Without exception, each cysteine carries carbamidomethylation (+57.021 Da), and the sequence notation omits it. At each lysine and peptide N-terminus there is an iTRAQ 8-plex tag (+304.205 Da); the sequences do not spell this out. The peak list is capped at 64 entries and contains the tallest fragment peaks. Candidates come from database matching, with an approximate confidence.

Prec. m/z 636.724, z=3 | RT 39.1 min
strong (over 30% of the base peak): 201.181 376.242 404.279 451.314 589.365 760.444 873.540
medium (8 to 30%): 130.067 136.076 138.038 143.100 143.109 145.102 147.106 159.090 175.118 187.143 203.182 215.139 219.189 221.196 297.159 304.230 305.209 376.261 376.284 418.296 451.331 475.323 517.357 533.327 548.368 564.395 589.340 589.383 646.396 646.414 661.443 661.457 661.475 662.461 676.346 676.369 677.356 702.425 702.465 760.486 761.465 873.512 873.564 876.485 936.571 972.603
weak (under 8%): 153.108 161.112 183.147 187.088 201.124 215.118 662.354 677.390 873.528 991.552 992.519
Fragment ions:
451.314: y1
564.395: y2
661.457: y3
936.571: y6
404.279: b1
517.357: b2
646.414: b3
760.444: b4
873.540: b5
972.603: b6
376.284: a1
305.209: cleaved tag
Ranking:
1. VLENLVSSTPLK: 99%
Modified residues: only the fixed ones
Molecular formula: C72[13C]14H150N20[15N]2O25
Explained intensity: 33%
Precursor neutral mass: 1907.150 Da

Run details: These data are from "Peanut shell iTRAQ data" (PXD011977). Species sampled: Arachis hypogaea. Sample details: run type: fraction series; material: shell; extract: high-pH reversed-phase peptide fraction; itraq channels: mixed treatment conditions. Protein digestion was performed with trypsin. Source instrument: TripleTOF 5600.